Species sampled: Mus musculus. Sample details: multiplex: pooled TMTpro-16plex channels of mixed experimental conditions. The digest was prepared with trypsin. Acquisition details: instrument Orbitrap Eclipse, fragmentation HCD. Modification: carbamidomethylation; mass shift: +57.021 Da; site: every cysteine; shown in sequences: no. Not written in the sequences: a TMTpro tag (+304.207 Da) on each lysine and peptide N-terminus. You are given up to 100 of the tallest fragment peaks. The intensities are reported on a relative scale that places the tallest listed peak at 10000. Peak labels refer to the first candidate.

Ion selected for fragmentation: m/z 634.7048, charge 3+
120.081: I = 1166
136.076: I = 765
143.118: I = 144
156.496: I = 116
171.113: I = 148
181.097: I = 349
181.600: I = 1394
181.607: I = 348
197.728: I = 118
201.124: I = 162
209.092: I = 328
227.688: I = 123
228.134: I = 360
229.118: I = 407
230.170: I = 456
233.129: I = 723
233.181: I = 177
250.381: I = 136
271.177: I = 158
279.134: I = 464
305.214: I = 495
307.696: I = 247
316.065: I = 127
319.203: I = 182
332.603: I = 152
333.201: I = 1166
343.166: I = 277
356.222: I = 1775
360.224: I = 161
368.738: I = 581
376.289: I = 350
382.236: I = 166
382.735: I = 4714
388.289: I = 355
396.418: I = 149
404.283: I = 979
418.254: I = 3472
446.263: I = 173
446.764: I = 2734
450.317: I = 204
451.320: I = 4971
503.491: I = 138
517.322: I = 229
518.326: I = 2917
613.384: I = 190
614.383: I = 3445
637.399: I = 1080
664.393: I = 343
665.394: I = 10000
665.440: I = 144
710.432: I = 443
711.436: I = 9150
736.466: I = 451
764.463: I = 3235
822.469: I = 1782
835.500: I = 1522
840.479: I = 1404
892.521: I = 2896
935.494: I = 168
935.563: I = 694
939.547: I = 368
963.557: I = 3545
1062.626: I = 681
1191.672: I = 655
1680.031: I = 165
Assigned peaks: 120.081: immonium F; 136.076: immonium Y; 143.118: internal VA-CO; 171.113: internal VA; 201.124: internal VE-CO; 228.134: internal VAG; 229.118: internal VE; 305.214: tag ion; 307.696: y2++; 356.222: y3++; 376.289: a1; 404.283: b1; 451.320: y1; 518.326: b2; 614.383: y2; 637.399: a3; 665.394: b3; 711.436: y3; 736.466: a4; 764.463: b4; 822.469: y4-H2O; 835.500: b5; 840.479: y4; 892.521: b6; 935.563: a7; 939.547: y5; 963.557: b7; 1062.626: b8; 1191.672: b9
Top candidate: VNFVAGAVEPYK
Assignment confidence: confident
Mods: only the fixed ones | Theoretical neutral mass: 1901.0908 Da | Intensity explained: 72% | Bonds covered: 11 of 11 | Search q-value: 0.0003 | Organism: Mus musculus | Precursor neutral mass: 1901.093 Da | Stretches of unproven order: none